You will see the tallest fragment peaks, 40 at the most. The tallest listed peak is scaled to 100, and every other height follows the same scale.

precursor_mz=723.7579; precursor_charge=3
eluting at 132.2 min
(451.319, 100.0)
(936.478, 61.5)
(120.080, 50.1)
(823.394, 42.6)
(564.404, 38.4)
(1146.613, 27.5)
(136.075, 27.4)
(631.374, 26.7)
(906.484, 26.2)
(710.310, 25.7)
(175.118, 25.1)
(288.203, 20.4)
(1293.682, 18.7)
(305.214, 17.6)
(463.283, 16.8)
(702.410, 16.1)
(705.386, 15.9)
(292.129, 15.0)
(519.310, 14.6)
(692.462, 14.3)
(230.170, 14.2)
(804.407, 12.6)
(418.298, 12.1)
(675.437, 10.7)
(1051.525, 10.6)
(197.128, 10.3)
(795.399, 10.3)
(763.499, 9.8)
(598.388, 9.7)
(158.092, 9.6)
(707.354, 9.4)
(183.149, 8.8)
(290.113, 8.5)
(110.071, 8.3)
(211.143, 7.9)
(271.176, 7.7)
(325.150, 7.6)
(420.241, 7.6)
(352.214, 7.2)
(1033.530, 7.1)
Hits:
1) DNTIEHLLPLFLAQLK(tmtpro) (prob. 0.99)
Modifications: a TMTpro tag on K16
Monoisotopic mass: 2168.2530 Da
Explained intensity: 58%
Bond coverage: 10 of 15
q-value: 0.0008
Protein: Serine/threonine-protein phosphatase 2A 65 kDa regulatory subunit A alpha isoform (Ppp2r1a, Q76MZ3)
Protein's organism: Mus musculus
Stretches of unproven order: D1-H6
Ion assignments: 451.32 y1 | 564.40 y2 | 692.46 y3 | 763.50 y4 | 710.31 b6 | 823.39 b7 | 936.48 b8 | 1033.53 b9 | 1146.61 b10 | 1293.68 b11 | 675.44 y3-NH3 | 795.40 a7 | 183.15 internal-LP-CO | 211.14 internal-LP | 110.07 imm(H) | 120.08 imm(F) | 305.21 whole tag

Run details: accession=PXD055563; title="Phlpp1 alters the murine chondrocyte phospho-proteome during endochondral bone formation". This one is from Mus musculus. Digestion enzyme: trypsin. Source instrument: Orbitrap Fusion Lumos.